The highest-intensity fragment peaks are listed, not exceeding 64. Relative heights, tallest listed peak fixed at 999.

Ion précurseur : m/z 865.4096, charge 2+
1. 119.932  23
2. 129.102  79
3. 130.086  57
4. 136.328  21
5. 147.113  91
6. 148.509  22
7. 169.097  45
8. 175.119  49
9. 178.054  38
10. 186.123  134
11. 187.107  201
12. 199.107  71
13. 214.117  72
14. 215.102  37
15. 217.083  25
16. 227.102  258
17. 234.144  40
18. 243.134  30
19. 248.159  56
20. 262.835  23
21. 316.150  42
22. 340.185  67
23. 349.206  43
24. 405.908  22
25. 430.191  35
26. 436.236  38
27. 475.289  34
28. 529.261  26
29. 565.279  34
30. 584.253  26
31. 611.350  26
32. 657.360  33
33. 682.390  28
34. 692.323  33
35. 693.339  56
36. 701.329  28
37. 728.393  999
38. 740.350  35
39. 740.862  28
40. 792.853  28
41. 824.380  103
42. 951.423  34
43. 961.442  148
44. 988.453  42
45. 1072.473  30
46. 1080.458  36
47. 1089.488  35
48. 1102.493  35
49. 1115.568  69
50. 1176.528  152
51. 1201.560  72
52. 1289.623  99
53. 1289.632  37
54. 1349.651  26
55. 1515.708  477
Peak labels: 147.113 [y1 +K] | 248.159 [y2 +T] | 349.206 [y3 +T] | 436.236 [y4 +S] | 565.279 [y5 +E] | 693.339 [y6 +Q] | 824.380 [y7 +M] | 961.442 [y8 +H] | 1089.488 [y9 +Q] | 1176.528 [y10 +S] | 1289.623 [y11 +L] | 1515.708 [y13 +PE] | 215.102 [b2 +DV] | 129.102 [y1-H2O] | 130.086 [y1-NH3] | 1072.473 [y9-NH3] | 187.107 [a2] | 340.185 [int. PEL]
Candidates, best first:
1. DVPELSQHMQESTTK (prob. 0.99)
Calculated monoisotopic mass: 1728.7989 Da; Intensity explained: 41%; Cleavages seen: 12 of 14; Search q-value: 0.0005; Observed mass: 1728.805 Da; Order not fixed by the main ion series: D1-V2, P3-E4

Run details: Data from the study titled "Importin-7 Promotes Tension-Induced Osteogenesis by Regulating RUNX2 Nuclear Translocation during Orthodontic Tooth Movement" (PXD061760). The sample is from Rattus norvegicus. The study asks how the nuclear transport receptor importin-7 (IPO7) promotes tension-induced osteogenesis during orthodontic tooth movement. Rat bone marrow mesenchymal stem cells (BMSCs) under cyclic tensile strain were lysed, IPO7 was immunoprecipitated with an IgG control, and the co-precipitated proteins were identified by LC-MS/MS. Recorded for this sample: material: bone marrow mesenchymal stem cells (lysate); pull-down: anti-IPO7 antibody; extract: immunoprecipitate. Digested with trypsin. The peptides were measured on Q Exactive. Where isotope peaks gave a fragment's charge, it was converted to its singly charged m/z.